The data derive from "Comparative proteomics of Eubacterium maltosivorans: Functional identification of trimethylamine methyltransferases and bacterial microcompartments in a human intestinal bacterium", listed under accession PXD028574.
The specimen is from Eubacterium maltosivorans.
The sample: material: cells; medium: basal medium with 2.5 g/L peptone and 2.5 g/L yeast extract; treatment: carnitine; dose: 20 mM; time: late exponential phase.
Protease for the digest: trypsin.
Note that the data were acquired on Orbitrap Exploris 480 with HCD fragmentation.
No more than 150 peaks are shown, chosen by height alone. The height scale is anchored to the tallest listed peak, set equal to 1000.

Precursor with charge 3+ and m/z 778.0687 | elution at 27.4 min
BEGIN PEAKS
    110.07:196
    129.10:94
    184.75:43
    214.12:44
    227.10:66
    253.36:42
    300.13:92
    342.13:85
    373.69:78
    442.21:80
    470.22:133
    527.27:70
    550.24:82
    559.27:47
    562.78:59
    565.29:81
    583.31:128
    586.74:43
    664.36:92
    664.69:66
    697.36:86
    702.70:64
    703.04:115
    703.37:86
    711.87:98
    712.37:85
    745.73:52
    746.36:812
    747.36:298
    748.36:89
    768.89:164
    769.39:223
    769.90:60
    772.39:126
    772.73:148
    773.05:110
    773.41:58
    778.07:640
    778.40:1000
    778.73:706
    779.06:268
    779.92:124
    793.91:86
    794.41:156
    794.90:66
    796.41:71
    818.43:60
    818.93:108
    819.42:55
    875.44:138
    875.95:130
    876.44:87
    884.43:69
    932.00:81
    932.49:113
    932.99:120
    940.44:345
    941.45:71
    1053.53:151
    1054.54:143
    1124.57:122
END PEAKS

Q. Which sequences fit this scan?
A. PEDKLNVNGGAIALGHPVGASGCR
Probability correct: 99%

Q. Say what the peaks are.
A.
mz,ion
550.24,y6
746.36,y8
373.69,y8++
442.21,y9++
940.44,y10
1053.53,y11
527.27,y11++
1124.57,y12
562.78,y12++
711.87,y16++
768.89,y17++
818.43,y18++
875.44,y19++
932.00,y20++
664.36,y21+++
702.70,y22+++
227.10,b2
342.13,b3
470.22,b4
583.31,b5
697.36,b6
796.41,b7
793.91,b16++
565.29,b5-H2O
772.39,precursor-NH3+++
778.07,precursor+++
214.12,int. NV
300.13,int. NGGA
110.07,immonium H
664.69,y21+++ isotope
703.04,y22+++ isotope
703.37,y22+++ 2nd isotope
712.37,y16++ isotope
747.36,y8 isotope
748.36,y8 2nd isotope
769.39,y17++ isotope
769.90,y17++ 2nd isotope
772.73,precursor-NH3+++ isotope
778.40,precursor+++ isotope
778.73,precursor+++ 2nd isotope
794.41,b16++ isotope
818.93,y18++ isotope
875.95,y19++ isotope
932.49,y20++ isotope
932.99,y20++ 2nd isotope
941.45,y10 isotope
1054.54,y11 isotope